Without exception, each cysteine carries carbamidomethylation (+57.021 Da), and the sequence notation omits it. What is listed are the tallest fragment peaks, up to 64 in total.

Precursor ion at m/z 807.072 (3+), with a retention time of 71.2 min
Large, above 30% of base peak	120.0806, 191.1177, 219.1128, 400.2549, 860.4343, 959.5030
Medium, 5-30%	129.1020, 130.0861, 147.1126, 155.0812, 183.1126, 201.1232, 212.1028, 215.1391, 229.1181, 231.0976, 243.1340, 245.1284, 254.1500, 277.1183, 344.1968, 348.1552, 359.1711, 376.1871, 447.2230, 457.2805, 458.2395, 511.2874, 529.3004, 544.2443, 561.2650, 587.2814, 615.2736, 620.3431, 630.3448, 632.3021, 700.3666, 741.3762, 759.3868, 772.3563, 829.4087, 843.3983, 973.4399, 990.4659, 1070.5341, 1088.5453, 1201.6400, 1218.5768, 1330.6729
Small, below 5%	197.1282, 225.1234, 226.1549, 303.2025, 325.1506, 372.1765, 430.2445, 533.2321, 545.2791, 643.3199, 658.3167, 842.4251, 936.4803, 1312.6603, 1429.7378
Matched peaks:
- y4, 400.2549
- y8, 860.4343
- F immonium, 120.0806
- y9, 959.5030
- b2, 219.1128
- a2, 191.1177
- b3, 348.1552
- y6, 630.3448
- y7, 759.3868
- PNFVE internal, 587.2814
- y10, 1088.5453
- b6, 632.3021
- PNF internal, 359.1711
- PN internal, 212.1028
- y12, 1330.6729
- b9, 990.4659
- EL internal, 243.1340
- PNFV internal, 458.2395
- y1, 147.1126
- y5, 529.3004
- y11, 1201.6400
- VT internal, 201.1232
- b11, 1218.5768
- PGV internal, 254.1500
- b8, 843.3983
- EL-CO internal, 215.1391
- EV internal, 229.1181
- y5-H2O, 511.2874
- PNFVEL internal, 700.3666
- TE internal, 231.0976
- b5-NH3, 544.2443
- y1-H2O, 129.1020
- b6-NH3, 615.2736
- PG internal, 155.0812
- b4, 447.2230
- y1-NH3, 130.0861
- VT-H2O internal, 183.1126
- b5, 561.2650
- FE internal, 277.1183
- FEV internal, 376.1871
- y7-H2O, 741.3762
- y10-H2O, 1070.5341
- b9-NH3, 973.4399
- y8-H2O, 842.4251
- y3, 303.2025
- ELE internal, 372.1765
- y13, 1429.7378
- EL-H2O internal, 225.1234
- y12-H2O, 1312.6603
Sequence: AFEVNAPNFVELEVTETEPGVK - 99%
Modified residues: none
Molecular formula: C109H167N25O37
Theoretical neutral mass: 2418.1955 Da
Backbone bonds with an ion: 18 of 21
Neutral mass: 2418.194 Da
Order not fixed by the main ion series: A1-F2, P7-N8, G20-V21

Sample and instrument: The sample was digested using trypsin. The fragmentation method was HCD, and the measurements were made on Orbitrap Exploris 480.